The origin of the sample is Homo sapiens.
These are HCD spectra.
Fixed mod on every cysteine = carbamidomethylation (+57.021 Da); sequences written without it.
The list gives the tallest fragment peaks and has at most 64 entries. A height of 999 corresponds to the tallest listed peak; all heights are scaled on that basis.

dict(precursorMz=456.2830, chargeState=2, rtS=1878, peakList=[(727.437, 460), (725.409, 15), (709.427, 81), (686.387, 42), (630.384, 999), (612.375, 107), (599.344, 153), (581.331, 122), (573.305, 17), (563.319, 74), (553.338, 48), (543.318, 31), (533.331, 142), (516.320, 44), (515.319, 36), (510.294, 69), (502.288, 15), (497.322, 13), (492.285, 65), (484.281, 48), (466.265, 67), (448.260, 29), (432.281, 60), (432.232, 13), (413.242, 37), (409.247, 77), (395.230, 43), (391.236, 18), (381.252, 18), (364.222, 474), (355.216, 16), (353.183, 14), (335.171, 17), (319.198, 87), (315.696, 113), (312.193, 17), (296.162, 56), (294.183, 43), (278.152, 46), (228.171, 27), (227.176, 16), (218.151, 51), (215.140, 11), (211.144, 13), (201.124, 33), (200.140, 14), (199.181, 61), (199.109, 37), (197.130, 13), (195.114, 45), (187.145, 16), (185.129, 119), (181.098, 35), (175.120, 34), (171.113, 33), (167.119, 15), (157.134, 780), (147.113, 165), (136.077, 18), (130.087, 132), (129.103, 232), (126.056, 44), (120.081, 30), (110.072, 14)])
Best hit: AIPPTLTAK (0.99)
Mods: none | Precursor mass error: +2.9 ppm | From protein: Amine oxidase [flavin-containing] A (MAOA, P21397) | Location: 272-280 | Neutral mass: 910.551 Da | Order taken from the database: A1-I2
Matched peaks: y(1)-H2O (129.103); y(1)-NH3 (130.087); y(1) (147.113); a(2) (157.134); b(2)-H2O (167.119); internal PT-CO (171.113); internal PT-H2O (181.098); b(2) (185.129); internal TL-CO (187.145); internal PP (195.114); internal TL-H2O (197.130); internal PT (199.109); y(2)-H2O (200.140); y(2)-NH3 (201.124); internal IP (211.144); internal TL (215.140); y(2) (218.151); internal PPT-H2O (278.152); internal PTL-H2O (294.183); internal PPT (296.162); internal PTL (312.193); y(6)^2+ (315.696); y(3) (319.198); y(7)-H2O^2+ (355.216); y(7)^2+ (364.222); internal IPPT (409.247); internal PTLT (413.242); y(4) (432.281); internal PTLTA (484.281); internal PPTLT (510.294); y(5)-H2O (515.319); y(5) (533.331); internal PPTLTA (581.331); y(6)-H2O (612.375); y(6) (630.384); y(7)-H2O (709.427); y(7) (727.437)